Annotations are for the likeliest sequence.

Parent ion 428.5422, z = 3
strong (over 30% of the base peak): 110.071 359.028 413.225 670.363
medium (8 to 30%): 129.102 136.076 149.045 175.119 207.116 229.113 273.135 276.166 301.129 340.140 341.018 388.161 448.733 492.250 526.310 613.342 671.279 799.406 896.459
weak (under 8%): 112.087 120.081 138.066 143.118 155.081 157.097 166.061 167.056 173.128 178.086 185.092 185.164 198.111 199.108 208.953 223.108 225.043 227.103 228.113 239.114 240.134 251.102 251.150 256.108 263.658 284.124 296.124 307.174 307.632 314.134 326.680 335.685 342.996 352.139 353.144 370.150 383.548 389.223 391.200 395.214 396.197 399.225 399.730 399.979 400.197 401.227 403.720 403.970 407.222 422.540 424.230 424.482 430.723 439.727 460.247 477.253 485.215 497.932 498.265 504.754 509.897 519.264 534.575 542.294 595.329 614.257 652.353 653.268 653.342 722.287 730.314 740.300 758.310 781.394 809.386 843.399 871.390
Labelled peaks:
y1 +R	175.12
y2 +T	276.17
y3 +H	413.23
y3++	207.12
y4 +L	526.31
y4++	263.66
y5 +S	613.34
y5++	307.17
y6 +G	670.36
y6++	335.69
y7 +E	799.41
y8 +P	896.46
y8++	448.73
y9++ +S	492.25
b2 +HY	301.13
b3 +S	388.16
b4 +P	485.22
b5 +E	614.26
b5++	307.63
b6 +G	671.28
b7 +S	758.31
b8 +L	871.39
y3-H2O	395.21
y3-NH3	396.20
y3-H2O++	198.11
y5-H2O	595.33
y6-H2O	652.35
y6-NH3	653.34
y6-H2O++	326.68
y7-H2O	781.39
y7-H2O++	391.20
y8-H2O++	439.73
b3-H2O	370.15
b6-H2O	653.27
b7-H2O	740.30
a2	273.14
a7	730.31
a8	843.40
precursor-H2O+++	422.54
SP-CO internal	157.10
SP internal	185.09
PE-CO internal	199.11
YS-CO internal	223.11
PE internal	227.10
HT internal	239.11
YS internal	251.10
LH internal	251.15
PEG internal	284.12
SPE-H2O internal	296.12
SPE internal	314.13
Imm-H	110.07
Imm-R-NH3	112.09
Imm-Y	136.08
Top candidate: HYSPEGSLHTR
Assignment confidence: 99%
Formula: C55H82N18O18
Share of listed intensity explained: 65%
Backbone bonds with an ion: 9 of 10
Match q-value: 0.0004
Organism: Homo sapiens
Stretches of unproven order: H1-Y2

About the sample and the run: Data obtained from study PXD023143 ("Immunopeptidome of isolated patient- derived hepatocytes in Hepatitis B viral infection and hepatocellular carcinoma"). Source species: Homo sapiens. Sample details: extract: HLA-I bound peptides (immunoprecipitation). No protease was used to prepare these peptides. Measured on Orbitrap Fusion Lumos (HCD).